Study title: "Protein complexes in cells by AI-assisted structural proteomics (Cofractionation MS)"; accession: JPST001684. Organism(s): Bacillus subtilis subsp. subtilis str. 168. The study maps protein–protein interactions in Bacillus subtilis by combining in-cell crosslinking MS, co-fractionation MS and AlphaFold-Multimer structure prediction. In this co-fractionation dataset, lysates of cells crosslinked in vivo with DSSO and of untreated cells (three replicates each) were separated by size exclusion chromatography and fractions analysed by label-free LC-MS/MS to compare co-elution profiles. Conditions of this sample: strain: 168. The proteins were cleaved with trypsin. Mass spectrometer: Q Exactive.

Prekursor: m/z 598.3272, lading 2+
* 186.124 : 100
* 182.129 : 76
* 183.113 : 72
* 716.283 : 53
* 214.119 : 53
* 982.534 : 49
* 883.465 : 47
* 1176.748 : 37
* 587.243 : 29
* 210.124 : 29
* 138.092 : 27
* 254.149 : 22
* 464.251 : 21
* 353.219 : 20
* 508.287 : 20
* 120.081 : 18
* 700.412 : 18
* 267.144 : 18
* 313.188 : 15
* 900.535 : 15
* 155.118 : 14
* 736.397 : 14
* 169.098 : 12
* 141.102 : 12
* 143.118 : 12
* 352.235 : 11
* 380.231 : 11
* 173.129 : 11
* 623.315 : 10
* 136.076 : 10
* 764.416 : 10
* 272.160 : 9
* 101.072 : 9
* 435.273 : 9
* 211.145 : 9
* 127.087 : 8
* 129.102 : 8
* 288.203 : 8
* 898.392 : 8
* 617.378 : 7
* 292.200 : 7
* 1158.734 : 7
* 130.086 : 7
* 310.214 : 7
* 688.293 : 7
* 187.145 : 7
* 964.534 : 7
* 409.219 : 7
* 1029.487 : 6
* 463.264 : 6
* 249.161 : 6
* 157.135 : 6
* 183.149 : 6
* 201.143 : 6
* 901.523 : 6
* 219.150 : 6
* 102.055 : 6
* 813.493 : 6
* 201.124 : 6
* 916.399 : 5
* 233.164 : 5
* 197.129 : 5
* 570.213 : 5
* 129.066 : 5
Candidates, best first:
- NVVFIDVSFR (very strong, 99%)
PTMs: none
Elemental formula: C56H86N14O15
Precursor error: +0.1 ppm
Bond coverage: 6 of 9
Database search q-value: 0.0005
Source protein: Uncharacterized protein YisX (yisX, O06733)
Protein's organism: Bacillus subtilis
Residues whose order the peaks leave open: N1-V2, S8-R10
Fragment annotation: a2+ at 186.124, b2+ at 214.119, y8+ at 982.534, y7+ at 883.465, y4+ at 508.287, imm F at 120.081, b3+ at 313.188, y6+ at 736.397, y5+ at 623.315, y3+ at 409.219